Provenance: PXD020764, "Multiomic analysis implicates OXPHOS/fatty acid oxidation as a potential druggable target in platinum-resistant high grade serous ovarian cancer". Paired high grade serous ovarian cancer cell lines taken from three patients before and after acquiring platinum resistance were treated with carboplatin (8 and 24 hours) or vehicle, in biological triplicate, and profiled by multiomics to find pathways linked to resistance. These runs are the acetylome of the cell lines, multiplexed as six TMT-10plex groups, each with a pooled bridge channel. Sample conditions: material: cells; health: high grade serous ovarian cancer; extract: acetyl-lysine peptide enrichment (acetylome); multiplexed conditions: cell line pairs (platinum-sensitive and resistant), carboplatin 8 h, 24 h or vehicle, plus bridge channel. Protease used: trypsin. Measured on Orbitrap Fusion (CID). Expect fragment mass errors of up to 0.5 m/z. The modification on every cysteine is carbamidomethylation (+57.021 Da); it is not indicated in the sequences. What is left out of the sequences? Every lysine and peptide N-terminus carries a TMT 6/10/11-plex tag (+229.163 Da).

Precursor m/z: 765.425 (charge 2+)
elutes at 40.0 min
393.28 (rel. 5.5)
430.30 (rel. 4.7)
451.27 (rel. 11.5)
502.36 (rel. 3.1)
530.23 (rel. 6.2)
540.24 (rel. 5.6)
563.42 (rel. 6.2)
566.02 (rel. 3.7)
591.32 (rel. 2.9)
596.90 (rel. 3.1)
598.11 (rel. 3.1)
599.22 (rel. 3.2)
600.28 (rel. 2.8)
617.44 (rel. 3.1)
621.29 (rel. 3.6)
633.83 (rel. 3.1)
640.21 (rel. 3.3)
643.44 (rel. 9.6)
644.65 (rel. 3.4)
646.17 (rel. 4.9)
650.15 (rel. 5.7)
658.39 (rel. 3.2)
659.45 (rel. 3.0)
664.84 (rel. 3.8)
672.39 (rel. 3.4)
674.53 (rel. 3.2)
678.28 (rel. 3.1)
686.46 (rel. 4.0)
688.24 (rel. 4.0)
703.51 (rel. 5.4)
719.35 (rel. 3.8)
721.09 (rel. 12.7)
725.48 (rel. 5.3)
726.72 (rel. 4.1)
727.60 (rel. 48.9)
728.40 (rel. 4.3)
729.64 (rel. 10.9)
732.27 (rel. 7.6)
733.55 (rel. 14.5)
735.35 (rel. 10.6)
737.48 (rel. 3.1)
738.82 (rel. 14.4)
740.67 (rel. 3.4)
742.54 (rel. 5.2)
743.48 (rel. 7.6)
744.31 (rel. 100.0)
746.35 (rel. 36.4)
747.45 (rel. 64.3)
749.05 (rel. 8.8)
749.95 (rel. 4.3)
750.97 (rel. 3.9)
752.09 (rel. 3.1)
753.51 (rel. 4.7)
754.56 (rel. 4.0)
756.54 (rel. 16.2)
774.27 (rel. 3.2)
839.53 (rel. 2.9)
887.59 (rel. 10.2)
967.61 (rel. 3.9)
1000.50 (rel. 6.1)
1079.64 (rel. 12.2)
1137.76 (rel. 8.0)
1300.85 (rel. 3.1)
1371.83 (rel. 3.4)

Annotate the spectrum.
y3 +IYR = 451.27; y7 = 887.59; y9 +HI = 1137.76; b1 +Y = 393.28; b3 +HI = 643.44; b4 +I = 756.54; b7 +HAD = 1079.64; a2 = 502.36

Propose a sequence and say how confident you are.
1) YHIIHADIYR, 0.98

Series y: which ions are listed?
y3, y7 and y9.

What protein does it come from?
Methionine--tRNA ligase, cytoplasmic (MARS1, P56192), residues 336 to 345.

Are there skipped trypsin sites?
No, none.

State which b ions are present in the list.
b1, b3, b4 and b7.